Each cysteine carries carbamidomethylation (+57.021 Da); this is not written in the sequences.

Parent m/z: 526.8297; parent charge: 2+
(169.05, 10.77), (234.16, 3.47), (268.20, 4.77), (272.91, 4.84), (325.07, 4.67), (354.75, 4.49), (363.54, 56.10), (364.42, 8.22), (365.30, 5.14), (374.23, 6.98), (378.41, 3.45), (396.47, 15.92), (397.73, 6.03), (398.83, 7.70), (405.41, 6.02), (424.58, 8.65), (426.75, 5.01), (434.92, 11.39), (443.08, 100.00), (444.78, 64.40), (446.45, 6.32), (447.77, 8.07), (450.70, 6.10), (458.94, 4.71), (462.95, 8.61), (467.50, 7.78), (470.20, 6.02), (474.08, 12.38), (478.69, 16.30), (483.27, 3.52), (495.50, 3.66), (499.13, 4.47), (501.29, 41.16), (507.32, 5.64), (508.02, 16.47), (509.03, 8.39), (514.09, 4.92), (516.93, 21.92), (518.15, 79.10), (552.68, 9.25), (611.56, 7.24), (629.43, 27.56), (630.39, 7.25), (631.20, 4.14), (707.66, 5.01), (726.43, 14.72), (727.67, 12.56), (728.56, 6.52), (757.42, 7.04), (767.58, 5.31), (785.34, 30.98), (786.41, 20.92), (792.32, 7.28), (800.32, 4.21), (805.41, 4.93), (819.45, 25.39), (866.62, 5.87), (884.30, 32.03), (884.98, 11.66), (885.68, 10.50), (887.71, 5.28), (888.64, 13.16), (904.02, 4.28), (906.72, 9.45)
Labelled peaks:
234.16: y2 +SK
501.29: y5 +PGI
629.43: y6 +K
785.34: y8 +GV
884.30: y9 +V
443.08: y9²⁺
478.69: y10²⁺ +A
169.05: b2 +PA
268.20: b3 +V
325.07: b4 +G
819.45: b9
906.72: b10 +S
483.27: y5-H2O
767.58: y8-H2O
866.62: y9-H2O
888.64: b10-H2O
518.15: parent-H2O²⁺
630.39: y6+i
Candidate peptides:
1) PAVGVKPGISK, firm, 99%
Chemical formula: C48H85N13O13
Explained intensity: 47%
Cleavages seen: 8 of 10
Species: Serendipita vermifera
Precursor neutral mass: 1051.645 Da
Cleavage: one end was not made by the enzyme
Stretches of unproven order: P7-I9

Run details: Sample: Serendipita vermifera MAFF 305830. Proteolysis: trypsin. Expect fragment mass errors of up to 0.5 m/z.